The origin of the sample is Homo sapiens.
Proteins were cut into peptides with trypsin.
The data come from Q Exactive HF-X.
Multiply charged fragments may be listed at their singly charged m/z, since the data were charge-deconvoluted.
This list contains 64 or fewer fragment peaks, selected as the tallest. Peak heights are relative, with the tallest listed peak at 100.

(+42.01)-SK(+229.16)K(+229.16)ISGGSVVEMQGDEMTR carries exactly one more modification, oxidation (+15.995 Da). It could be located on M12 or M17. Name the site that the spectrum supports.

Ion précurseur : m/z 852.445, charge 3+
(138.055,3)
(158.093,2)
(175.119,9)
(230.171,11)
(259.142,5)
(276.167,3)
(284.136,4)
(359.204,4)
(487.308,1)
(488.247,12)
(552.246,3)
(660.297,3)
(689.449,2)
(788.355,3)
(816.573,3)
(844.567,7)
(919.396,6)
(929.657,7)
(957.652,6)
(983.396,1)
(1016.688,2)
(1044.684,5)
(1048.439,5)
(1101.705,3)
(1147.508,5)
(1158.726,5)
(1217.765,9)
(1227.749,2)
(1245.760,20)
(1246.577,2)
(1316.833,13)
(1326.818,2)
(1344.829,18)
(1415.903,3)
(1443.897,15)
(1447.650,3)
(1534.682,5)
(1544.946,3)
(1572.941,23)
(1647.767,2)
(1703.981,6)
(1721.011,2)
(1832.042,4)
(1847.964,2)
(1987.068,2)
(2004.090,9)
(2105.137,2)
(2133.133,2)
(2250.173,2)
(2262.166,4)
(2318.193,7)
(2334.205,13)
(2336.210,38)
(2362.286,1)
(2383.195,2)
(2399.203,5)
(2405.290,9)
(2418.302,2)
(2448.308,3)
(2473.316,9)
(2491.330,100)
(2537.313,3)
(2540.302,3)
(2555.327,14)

The modification resides on M17; written in full, (+42.01)-SK(+229.16)K(+229.16)ISGGSVVEMQGDEM(+15.99)TR. b12 at 1703.981, b13 at 1832.042 and b15 at 2004.090 can be matched with the modification on M17, but not with it on M12.

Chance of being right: 99%
Fragment ions: 1572.94: b11, 1245.76: b8, 1344.83: b9, 1443.90: b10, 2555.33: parent, 1316.83: a9, 488.25: y4-CH4SO, 230.17: intact tag, 2004.09: b15, 1217.77: a8, 175.12: y1, 929.66: a4, 844.57: b3, 1703.98: b12, 957.65: b4, 919.40: y8-CH4SO, 1048.44: y9-CH4SO, 1158.73: b7, 1044.68: b5, 1534.68: y15-CH4SO, 1147.51: y10-CH4SO, 259.14: y2-NH3, 1832.04: b13, 359.20: y3-CH4SO, 2262.17: b17-H2O, 552.25: y4, 276.17: y2, 1544.95: a11, 1415.90: a10, 660.30: y6-CH4SO, 816.57: a3, 1447.65: y14-CH4SO, 1101.71: b6, 788.36: y7-CH4SO, 2133.13: b16, 2105.14: a16, 1326.82: b9-H2O, 158.09: y1-NH3, 1227.75: b8-H2O, 1987.07: b15-NH3, 1246.58: y11-CH4SO, 1647.77: y16-CH4SO, 1016.69: a5, 2362.29: y18-CH4SO, 487.31: b2, 983.40: y8